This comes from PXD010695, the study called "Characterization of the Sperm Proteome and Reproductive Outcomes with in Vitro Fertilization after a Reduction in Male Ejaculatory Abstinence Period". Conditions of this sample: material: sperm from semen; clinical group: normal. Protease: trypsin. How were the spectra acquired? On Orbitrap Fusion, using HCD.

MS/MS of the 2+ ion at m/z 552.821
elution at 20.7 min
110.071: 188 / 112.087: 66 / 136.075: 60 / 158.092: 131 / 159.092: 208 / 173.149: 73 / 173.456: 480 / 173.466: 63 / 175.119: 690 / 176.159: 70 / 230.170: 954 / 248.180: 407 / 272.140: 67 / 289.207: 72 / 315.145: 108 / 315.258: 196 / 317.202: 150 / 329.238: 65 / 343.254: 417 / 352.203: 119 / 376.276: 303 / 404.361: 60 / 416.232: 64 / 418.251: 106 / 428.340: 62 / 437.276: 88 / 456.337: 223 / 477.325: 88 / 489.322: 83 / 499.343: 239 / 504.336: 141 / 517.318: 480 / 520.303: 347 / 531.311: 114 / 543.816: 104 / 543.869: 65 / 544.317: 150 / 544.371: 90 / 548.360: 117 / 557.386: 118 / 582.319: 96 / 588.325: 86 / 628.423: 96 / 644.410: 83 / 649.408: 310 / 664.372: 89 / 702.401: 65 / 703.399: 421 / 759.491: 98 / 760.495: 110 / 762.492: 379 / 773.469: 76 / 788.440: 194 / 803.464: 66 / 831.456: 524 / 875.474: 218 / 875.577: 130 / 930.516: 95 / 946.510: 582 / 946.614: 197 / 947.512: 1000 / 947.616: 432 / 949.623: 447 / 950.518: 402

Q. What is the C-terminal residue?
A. R, that is, arginine.

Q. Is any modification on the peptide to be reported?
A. Yes, it carries a TMT 6/10/11-plex tag on the N-terminus.

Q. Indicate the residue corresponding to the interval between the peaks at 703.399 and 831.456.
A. The difference is 128.057, which corresponds to glutamine (Q), residue mass 128.059.

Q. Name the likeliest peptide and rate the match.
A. (tmt)-STVWQVR
Confidence: firm

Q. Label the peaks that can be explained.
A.
112.087 imm. R-NH3
158.092 y1-NH3
159.092 imm. W
175.119 y1
230.170 intact tag
289.207 a1
317.202 b1
418.251 b2
489.322 a3
517.318 b3
543.816 precursor-H2O++
588.325 y4
703.399 b4
788.440 y6
803.464 a5
831.456 b5
930.516 b6